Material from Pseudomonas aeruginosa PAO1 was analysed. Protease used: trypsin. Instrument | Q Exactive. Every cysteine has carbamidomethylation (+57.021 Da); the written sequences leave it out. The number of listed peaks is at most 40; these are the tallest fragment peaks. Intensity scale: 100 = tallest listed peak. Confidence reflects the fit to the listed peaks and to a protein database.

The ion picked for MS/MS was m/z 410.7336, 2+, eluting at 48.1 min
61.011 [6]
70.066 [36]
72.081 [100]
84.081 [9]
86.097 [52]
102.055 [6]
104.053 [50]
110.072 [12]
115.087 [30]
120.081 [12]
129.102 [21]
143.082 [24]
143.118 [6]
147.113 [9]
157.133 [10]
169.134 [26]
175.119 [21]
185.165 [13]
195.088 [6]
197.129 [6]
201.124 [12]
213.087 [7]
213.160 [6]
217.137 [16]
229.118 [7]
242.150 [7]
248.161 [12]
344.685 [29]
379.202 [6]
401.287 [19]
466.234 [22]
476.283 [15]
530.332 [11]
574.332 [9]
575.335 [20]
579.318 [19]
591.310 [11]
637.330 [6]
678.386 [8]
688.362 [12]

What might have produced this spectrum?
AAVISMTK, almost certain

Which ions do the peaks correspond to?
{"immonium V": 72.081, "immonium K-NH3": 84.081, "immonium L/I": 86.097, "immonium M": 104.053, "a2": 115.087, "y1-H2O": 129.102, "b2": 143.082, "y1": 147.113, "int. VI-CO": 185.165, "int. IS": 201.124, "int. VI": 213.160, "b3": 242.150, "y2": 248.161, "y3": 379.202, "y4": 466.234, "y5": 579.318, "y6": 678.386}

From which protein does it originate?
Probable short-chain dehydrogenase (PA1828, Q9I2R7), residues 166 to 173.

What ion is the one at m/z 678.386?
For m/z 678.386, the assignment is y6: the last 6 residues (VISMTK), charge 1+.